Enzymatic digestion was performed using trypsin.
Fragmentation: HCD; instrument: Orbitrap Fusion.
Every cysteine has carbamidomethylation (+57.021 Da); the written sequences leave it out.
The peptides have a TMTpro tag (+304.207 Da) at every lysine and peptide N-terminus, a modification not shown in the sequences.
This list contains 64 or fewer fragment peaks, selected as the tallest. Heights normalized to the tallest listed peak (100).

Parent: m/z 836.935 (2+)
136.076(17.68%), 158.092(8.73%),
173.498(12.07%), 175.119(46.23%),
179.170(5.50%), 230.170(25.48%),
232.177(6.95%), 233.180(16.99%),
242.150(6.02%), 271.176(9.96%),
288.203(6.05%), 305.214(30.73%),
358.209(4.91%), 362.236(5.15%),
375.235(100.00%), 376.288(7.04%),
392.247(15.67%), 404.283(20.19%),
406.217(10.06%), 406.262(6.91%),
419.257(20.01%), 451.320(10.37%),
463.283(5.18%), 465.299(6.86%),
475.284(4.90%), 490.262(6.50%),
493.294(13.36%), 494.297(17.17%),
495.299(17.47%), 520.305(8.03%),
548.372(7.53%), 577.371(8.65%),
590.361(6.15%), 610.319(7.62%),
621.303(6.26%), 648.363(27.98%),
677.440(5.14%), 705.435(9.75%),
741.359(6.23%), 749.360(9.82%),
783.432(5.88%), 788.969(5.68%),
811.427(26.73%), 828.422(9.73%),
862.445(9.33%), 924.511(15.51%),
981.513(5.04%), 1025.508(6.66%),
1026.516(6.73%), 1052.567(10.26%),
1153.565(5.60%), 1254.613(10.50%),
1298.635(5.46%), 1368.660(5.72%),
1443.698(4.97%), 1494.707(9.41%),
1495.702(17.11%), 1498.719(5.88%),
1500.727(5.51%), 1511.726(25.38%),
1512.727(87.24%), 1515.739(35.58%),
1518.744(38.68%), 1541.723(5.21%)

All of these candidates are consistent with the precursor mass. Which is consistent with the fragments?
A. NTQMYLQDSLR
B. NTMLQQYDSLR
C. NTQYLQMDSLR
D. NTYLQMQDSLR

Pick C, NTQYLQMDSLR. Matches (b and y ions) = 11 for A, 9 for B, 17 for C and 11 for D.

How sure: 99%
Peak annotations:
  136.076 immonium Y
  158.092 y1-NH3
  175.119 y1
  242.150 internal LQ
  271.176 y2-NH3
  288.203 y2
  305.214 intact tag
  358.209 y3-NH3
  375.235 y3
  419.257 b1
  490.262 y4
  520.305 b2
  621.303 y5
  648.363 b3
  749.360 y6
  783.432 a4
  811.427 b4
  828.422 precursor-NH3++
  862.445 y7
  924.511 b5
  1025.508 y8
  1026.516 y8 13C
  1052.567 b6
  1153.565 y9
  1254.613 y10
  1298.635 b8